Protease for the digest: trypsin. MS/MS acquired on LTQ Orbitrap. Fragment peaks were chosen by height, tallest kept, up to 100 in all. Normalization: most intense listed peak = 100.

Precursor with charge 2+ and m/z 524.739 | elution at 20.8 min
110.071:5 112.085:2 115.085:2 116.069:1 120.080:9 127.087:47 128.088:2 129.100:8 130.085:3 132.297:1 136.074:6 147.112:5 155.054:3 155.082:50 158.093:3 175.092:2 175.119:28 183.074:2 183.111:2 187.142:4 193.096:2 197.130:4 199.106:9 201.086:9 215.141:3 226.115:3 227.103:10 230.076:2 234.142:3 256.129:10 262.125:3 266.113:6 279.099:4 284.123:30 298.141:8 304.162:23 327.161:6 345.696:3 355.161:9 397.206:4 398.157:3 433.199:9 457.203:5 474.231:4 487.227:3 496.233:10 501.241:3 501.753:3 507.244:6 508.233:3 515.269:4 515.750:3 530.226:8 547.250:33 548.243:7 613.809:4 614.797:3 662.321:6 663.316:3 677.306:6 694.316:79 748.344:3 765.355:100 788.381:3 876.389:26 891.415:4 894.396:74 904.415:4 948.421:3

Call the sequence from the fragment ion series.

The precursor at m/z 524.739 with charge 2+ has a neutral mass of 1047.463 Da.

Reading from the C-terminal end, the y series starts at water plus a proton (19.018):
y1 175.119: +156.101 = R
y2 304.162: +129.043 = E
y3 433.199: +129.037 = E
y4 547.250: +114.051 = N
y5 694.316: +147.066 = F
y6 765.355: +71.039 = A
y7 894.396: +129.041 = E
Intact peptide (MH+) less the final y ion: 154.07 = a gap that fits G + P (order open)

Take a proton (1.007) as the start and read the b series from the N-terminus:
b2 155.082: +154.075 = a gap that fits G + P (order open)
b3 284.123: +129.041 = E
b4 355.161: +71.038 = A

So far the sequence reads <gap 154.075>EAFNEER, with masses in place of the unread parts.

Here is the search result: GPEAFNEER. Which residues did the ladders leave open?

GP weighs 154.074, for the gap of 154.075.
The whole peptide comes to 1047.462 Da, against 1047.463 measured.

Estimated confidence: confident, 99%
Explained peaks: {"120.080": "imm. F", "127.087": "a2", "128.088": "a2 iso1", "155.082": "b2", "158.093": "y1-NH3", "175.119": "y1", "201.086": "internal EA", "227.103": "internal PE", "256.129": "a3", "266.113": "b3-H2O", "284.123": "b3", "298.141": "internal PEA", "304.162": "y2", "355.161": "b4", "433.199": "y3", "487.227": "y8-H2O++", "496.233": "y8++", "530.226": "y4-NH3", "547.250": "y4", "694.316": "y5", "765.355": "y6", "876.389": "y7-H2O", "894.396": "y7"}